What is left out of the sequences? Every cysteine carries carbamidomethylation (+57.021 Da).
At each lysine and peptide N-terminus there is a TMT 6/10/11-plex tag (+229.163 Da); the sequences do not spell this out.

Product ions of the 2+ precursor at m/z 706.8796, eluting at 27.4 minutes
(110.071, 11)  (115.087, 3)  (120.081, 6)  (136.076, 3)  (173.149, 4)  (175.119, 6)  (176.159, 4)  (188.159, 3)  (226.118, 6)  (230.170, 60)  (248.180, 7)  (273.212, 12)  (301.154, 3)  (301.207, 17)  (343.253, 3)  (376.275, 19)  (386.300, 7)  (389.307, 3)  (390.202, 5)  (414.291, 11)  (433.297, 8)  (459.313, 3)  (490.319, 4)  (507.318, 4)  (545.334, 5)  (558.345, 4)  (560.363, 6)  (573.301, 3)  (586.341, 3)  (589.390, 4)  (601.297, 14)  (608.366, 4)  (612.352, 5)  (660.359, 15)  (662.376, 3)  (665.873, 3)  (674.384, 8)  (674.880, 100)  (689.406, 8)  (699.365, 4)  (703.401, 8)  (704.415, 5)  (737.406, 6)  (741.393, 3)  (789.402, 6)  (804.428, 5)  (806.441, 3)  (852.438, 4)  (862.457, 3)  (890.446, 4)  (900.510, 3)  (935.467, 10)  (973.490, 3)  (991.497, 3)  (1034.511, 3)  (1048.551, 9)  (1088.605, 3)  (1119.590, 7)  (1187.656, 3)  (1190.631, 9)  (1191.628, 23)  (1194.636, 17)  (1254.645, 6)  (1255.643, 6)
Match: ALMDETM(ox)K (confidence 75%); ALM(ox)DETMK (confidence 20%)
The doubt is over which residue is modified.
Protein match: Apolipoprotein E (APOE, P02649) | Protein positions: 80-87 | Precursor neutral mass: 1411.745 Da
Assigned peaks, taking the likeliest candidate: 674.880 is prec-CH4SO^2; 230.170 is tag ion; 376.275 is y(1); 301.207 is b(1); 660.359 is b(4); 273.212 is a(1); 414.291 is b(2); 935.467 is y(6)-CH4SO; 1048.551 is y(7)-CH4SO; 689.406 is y(4)-CH4SO; 386.300 is a(2); 560.363 is y(3)-CH4SO; 789.402 is b(5); 804.428 is y(5)-CH4SO; 545.334 is b(3); 890.446 is b(6); 973.490 is b(7)-CH4SO; 459.313 is y(2)-CH4SO; 862.457 is a(6)

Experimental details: This sample is of Homo sapiens origin. Sample conditions: material: vitreous humor. The digest was prepared with trypsin. These are HCD spectra acquired on Orbitrap Exploris 480.